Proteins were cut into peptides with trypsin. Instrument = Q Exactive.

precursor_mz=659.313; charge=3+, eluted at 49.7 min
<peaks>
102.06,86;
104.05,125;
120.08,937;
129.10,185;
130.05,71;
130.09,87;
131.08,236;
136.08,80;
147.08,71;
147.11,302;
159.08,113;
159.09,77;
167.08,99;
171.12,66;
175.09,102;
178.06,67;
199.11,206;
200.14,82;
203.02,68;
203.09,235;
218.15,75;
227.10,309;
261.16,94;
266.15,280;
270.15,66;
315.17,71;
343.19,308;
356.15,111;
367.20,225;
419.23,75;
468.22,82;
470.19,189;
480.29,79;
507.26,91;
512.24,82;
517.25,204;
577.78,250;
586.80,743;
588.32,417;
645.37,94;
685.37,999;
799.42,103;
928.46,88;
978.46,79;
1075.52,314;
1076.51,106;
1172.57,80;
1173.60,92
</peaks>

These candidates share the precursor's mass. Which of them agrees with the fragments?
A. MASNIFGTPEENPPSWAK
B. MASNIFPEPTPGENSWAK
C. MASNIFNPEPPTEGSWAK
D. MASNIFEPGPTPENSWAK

Answer: A

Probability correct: 99%
Matched peaks: 147.11: y(1), 218.15: y(2), 588.32: y(5), 685.37: y(6), 343.19: y(6)++, 799.42: y(7), 928.46: y(8), 577.78: y(10)++, 203.09: b(2), 517.25: b(5), 129.10: y(1)-H2O, 130.09: y(1)-NH3, 200.14: y(2)-H2O, 175.09: a(2), 131.08: int. AS-CO, 159.08: int. AS, 171.12: int. TP-CO, 199.11: int. TP, 227.10: int. PE, 261.16: int. IF, 315.17: int. SNI, 356.15: int. PEE, 470.19: int. PEEN, 102.06: E immonium, 104.05: M immonium, 120.08: F immonium, 159.09: W immonium